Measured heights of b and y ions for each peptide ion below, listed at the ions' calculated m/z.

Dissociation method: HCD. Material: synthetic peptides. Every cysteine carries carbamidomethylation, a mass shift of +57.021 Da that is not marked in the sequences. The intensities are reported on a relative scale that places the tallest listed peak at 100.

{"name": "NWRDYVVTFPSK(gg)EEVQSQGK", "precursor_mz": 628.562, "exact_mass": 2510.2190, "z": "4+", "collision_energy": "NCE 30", "mz": [665.83, 834.39, 739.37, 735.32, 419.22, 547.28, 933.46, 1034.51, 204.13, 646.35, 775.39, 789.89, 904.44, 617.31, 517.76, 573.79, 839.43, 1181.57, 1330.66, 147.11, 572.26, 332.19, 417.70, 444.22, 698.34, 804.40, 1146.57, 1233.61, 368.16, 467.23, 493.25], "I": [100, 31, 18, 14, 10, 10, 10, 7, 6, 6, 6, 6, 6, 5, 4, 4, 4, 4, 4, 3, 3, 2, 2, 2, 2, 2, 2, 2, 1, 1, 1], "ann": ["y11++", "b6", "y12++", "b5", "y4", "y5", "b7", "b8", "y2", "y6", "y7", "y13++", "y8", "y10++", "b8++", "y9++", "y14++", "b9", "y11", "y1", "b4", "y3", "b6++", "y11+++", "b16+++", "b12++", "y9", "y10", "b5++", "b7++", "y12+++"]}

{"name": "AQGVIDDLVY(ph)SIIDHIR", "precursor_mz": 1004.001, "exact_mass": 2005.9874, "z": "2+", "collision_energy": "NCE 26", "mz": [904.45, 1096.52, 826.41, 1538.73, 1195.59, 356.19, 1423.70, 540.29, 425.26, 1308.67, 175.12, 853.49, 1651.81, 288.20, 584.30, 653.37, 812.41, 257.12, 911.48, 469.28, 654.84, 766.46, 769.87], "I": [100, 84, 75, 55, 49, 45, 43, 41, 40, 35, 29, 29, 29, 16, 16, 16, 15, 12, 12, 11, 9, 9, 9], "ann": ["y15++", "y8", "y13++", "y12", "y9", "b4", "y11", "y4", "y3", "y10", "y1", "y7", "y13", "y2", "b6", "y5", "b8", "b3", "b9", "b5", "y10++", "y6", "y12++"]}

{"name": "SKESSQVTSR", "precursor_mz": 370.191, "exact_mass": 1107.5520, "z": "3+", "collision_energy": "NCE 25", "mz": [363.20, 462.27, 647.30, 262.15, 175.12, 519.24, 324.15, 432.21, 182.10, 216.13, 231.64, 345.18, 260.12, 590.33, 746.37, 373.69], "I": [100, 55, 21, 17, 9, 8, 7, 6, 5, 5, 5, 5, 3, 3, 3, 1], "ann": ["y3", "y4", "b6", "y2", "y1", "b5", "b6++", "b4", "y3++", "b2", "y4++", "b3", "b5++", "y5", "b7", "b7++"]}

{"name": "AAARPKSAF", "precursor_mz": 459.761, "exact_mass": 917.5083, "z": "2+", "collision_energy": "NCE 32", "mz": [166.09, 595.37, 377.22, 753.44, 776.44, 143.08, 370.22, 341.70, 682.40, 237.12, 424.24], "I": [100, 75, 56, 53, 50, 46, 45, 38, 38, 37, 32], "ann": ["y1", "b6", "b8++", "b8", "y7", "b2", "b4", "b7++", "b7", "y2", "y8++"]}

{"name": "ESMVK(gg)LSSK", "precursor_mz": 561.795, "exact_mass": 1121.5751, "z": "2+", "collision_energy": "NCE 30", "mz": [676.40, 775.47, 434.26, 321.18, 906.51, 234.14, 453.76, 217.08, 388.24, 147.11, 348.12, 497.27, 993.54, 447.19, 689.33, 802.41], "I": [100, 54, 52, 38, 28, 19, 17, 15, 14, 10, 10, 6, 6, 2, 2, 1], "ann": ["y5", "y6", "y4", "y3", "y7", "y2", "y7++", "b2", "y6++", "y1", "b3", "y8++", "y8", "b4", "b5", "b6"]}

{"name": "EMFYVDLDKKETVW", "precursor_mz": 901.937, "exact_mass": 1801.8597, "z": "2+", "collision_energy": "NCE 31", "mz": [261.09, 408.16, 1133.58, 205.10, 790.45, 1232.65, 698.36, 771.90, 1395.72, 304.17, 571.22, 905.47, 662.35, 1018.56, 750.36, 799.89, 616.83, 567.30], "I": [100, 71, 32, 23, 22, 22, 17, 17, 16, 15, 15, 14, 13, 12, 8, 8, 7, 6], "ann": ["b2", "b3", "y9", "y1", "y6", "y10", "y11++", "y12++", "y11", "y2", "b4", "y7", "y5", "y8", "b12++", "b13++", "y10++", "y9++"]}

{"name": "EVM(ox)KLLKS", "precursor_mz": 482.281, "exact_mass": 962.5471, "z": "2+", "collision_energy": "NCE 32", "mz": [234.14, 735.44, 429.76, 588.41, 460.31, 106.05, 229.12, 730.42, 347.23, 617.33, 368.23, 417.76], "I": [100, 88, 51, 44, 34, 32, 32, 27, 25, 25, 22, 17], "ann": ["y2", "y6", "b7++", "y5", "y4", "y1", "b2", "b6", "y3", "b5", "y6++", "y7++"]}

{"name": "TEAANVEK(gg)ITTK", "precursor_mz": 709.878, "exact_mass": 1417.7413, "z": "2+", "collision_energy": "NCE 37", "mz": [231.10, 302.13, 833.47, 349.21, 462.29, 704.43, 932.54, 1046.58, 248.16, 1117.62, 147.11, 1188.66, 373.17, 586.30, 487.21, 466.77, 523.80, 559.31], "I": [100, 50, 39, 29, 25, 23, 20, 18, 15, 12, 11, 11, 6, 6, 3, 2, 1, 1], "ann": ["b2", "b3", "y6", "y3", "y4", "y5", "y7", "y8", "y2", "y9", "y1", "y10", "b4", "b10++", "b5", "y7++", "y8++", "y9++"]}

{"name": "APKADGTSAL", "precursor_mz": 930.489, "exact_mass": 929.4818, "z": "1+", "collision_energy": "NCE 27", "mz": [799.39, 641.33, 483.26, 728.36, 762.40, 368.23, 297.19, 540.28, 859.45, 169.10], "I": [100, 69, 66, 63, 49, 37, 28, 19, 19, 14], "ann": ["b9", "b7", "b5", "b8", "y8", "b4", "b3", "b6", "y9", "b2"]}

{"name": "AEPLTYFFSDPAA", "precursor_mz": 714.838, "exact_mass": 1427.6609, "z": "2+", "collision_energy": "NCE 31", "mz": [258.14, 373.17, 512.27, 201.09, 675.33, 298.14, 607.27, 822.40, 754.34, 969.47, 161.09, 411.22, 460.20, 917.40, 1171.53], "I": [100, 12, 11, 10, 10, 9, 9, 9, 6, 5, 4, 4, 4, 3, 3], "ann": ["y3", "y4", "b5", "b2", "b6", "b3", "y6", "b7", "y7", "b8", "y2", "b4", "y5", "y8", "b10"]}

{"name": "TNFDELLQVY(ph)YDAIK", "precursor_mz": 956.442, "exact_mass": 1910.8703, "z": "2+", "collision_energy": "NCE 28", "mz": [1192.56, 852.35, 951.42, 1305.65, 216.10, 720.32, 607.24, 1079.48, 331.23, 478.19, 1549.72, 609.32, 446.26], "I": [100, 67, 64, 40, 36, 33, 27, 27, 15, 13, 13, 11, 10], "ann": ["y9", "y6", "y7", "y10", "b2", "b6", "b5", "y8", "y3", "b4", "y12", "y5", "y4"]}

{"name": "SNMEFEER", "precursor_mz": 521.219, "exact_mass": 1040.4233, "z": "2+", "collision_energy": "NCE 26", "mz": [580.27, 840.36, 202.08, 709.32, 433.20, 304.16, 333.12, 420.68, 175.12, 462.17, 477.70, 954.40], "I": [100, 78, 76, 68, 22, 17, 11, 9, 7, 4, 2, 2], "ann": ["y4", "y6", "b2", "y5", "y3", "y2", "b3", "y6++", "y1", "b4", "y7++", "y7"]}